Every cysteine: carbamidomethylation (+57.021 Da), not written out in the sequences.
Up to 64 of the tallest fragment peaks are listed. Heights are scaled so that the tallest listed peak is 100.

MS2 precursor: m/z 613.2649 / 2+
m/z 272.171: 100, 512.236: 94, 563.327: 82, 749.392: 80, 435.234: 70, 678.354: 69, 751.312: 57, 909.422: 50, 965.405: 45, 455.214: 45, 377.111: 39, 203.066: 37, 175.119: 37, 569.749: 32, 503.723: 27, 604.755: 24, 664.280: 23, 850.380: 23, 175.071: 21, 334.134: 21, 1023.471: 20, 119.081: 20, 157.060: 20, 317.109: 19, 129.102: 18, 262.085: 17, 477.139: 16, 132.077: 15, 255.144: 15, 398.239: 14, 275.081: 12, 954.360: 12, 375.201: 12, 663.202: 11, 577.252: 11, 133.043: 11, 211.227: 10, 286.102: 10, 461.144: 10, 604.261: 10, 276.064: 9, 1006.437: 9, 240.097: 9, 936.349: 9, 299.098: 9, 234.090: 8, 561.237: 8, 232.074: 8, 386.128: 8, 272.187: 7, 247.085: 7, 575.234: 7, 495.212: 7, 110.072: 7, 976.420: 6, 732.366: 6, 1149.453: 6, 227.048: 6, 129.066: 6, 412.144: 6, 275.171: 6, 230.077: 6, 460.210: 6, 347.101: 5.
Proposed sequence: SDNCADKYPR
Chance of being right: 0.99
Mods: only the fixed ones | Calculated mass: 1224.5193 Da | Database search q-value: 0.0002 | From protein: Uncharacterized protein LOC116306328 (LOC116306328, A0A6P8IYH9) | Precursor neutral mass: 1224.515 Da | Residues the ladder does not order: none
Fragment assignments:
133.043,imm C(cam)
175.071,a(2)
175.119,y(1)
203.066,b(2)
230.077,int DN
232.074,int CA
247.085,int NC-CO
255.144,y(2)-NH3
272.171,y(2)
275.081,int NC
299.098,b(3)-H2O
317.109,b(3)
347.101,int CAD
375.201,y(6)++
435.234,y(3)
455.214,y(7)++
461.144,int DNCA
477.139,b(4)
503.723,y(8)-NH3++
512.236,y(8)++
561.237,y(9)-NH3++
563.327,y(4)
569.749,y(9)++
604.261,prec-H2O++
604.755,prec-NH3++
663.202,b(6)
678.354,y(5)
732.366,y(6)-NH3
749.392,y(6)
909.422,y(7)
936.349,b(8)-H2O
954.360,b(8)
1006.437,y(8)-NH3
1023.471,y(8)

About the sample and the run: Species sampled: Actinia fragacea. Conditions of this sample: material: nematocysts; extract: SDT buffer protein extract, trypsin digest. The enzyme used for digestion was trypsin. Analysis was carried out on Q Exactive HF.